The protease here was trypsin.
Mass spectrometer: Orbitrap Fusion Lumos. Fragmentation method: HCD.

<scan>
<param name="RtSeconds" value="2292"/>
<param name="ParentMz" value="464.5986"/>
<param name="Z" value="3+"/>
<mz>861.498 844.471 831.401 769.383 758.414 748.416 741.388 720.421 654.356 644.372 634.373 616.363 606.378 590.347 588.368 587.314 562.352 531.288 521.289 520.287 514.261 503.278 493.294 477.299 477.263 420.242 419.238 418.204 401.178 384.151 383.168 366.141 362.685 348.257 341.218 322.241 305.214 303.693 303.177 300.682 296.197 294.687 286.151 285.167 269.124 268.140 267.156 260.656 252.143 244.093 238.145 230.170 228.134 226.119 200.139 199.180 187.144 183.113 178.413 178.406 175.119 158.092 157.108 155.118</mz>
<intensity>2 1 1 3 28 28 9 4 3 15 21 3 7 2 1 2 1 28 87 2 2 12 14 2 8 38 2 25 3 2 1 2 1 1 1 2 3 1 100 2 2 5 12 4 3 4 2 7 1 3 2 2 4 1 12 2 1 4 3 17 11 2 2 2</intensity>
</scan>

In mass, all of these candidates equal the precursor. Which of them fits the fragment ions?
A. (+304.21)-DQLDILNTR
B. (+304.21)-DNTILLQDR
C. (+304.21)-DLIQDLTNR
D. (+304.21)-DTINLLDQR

(D)

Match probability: 0.99
Peak assignments: y1-H2O 157.108, y1-NH3 158.092, y1 175.119, internal-IN-CO 200.139, internal-IN 228.134, internal-DQ 244.093, y2-H2O 285.167, y2-NH3 286.151, y2 303.177, tag ion 305.214, internal-INL 341.218, y3-NH3 401.178, y3 418.204, b1 420.242, a2 493.294, b2-H2O 503.278, y4-NH3 514.261, b2 521.289, y4 531.288, a3 606.378, b3-H2O 616.363, b3 634.373, y5 644.372, a4 720.421, y6-NH3 741.388, b4 748.416, y6 758.414, b5-NH3 844.471, b5 861.498